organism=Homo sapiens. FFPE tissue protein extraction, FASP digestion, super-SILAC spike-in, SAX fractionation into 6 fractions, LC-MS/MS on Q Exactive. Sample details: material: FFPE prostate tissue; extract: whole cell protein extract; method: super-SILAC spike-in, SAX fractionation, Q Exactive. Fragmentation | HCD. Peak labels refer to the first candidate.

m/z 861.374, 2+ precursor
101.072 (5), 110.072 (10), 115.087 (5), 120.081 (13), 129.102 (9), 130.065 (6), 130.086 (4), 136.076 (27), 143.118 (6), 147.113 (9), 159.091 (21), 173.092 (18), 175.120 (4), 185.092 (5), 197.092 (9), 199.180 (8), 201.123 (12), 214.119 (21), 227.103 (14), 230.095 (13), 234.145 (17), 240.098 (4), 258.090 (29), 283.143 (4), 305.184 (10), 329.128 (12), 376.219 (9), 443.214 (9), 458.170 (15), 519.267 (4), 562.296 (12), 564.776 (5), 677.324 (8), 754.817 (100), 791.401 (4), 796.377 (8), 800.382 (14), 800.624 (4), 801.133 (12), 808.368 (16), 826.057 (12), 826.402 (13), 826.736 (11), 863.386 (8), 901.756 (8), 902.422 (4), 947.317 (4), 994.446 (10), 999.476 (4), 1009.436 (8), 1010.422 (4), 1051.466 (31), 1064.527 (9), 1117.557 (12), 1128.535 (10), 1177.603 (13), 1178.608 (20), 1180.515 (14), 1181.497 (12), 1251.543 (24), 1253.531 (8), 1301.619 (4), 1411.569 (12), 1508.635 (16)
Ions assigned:
- 754.817: y13++
- 1051.466: y9
- 258.090: int PC(+57.02)
- 1251.543: y11
- 159.091: immonium W
- 214.119: b2
- 234.145: y2
- 808.368: y7
- 1508.635: y13
- 458.170: int PC(+57.02)AE
- 1180.515: y10
- 230.095: int PC(+57.02)-CO
- 329.128: int PC(+57.02)A
- 1411.569: y12
- 562.296: y5
- 305.184: y3
- 994.446: y8
- 147.113: y1
- 376.219: y4
- 197.092: b2-NH3
- 129.102: y1-H2O
- 677.324: y6
- 130.086: y1-NH3
Suggested sequence: VNPC(+57.02)AEGWMDWAASK, probability 0.99
Share of listed intensity explained: 54%
From protein: Protein NDRG1 (NDRG1, Q92597)
Position in protein: 165-179
Taxon: Homo sapiens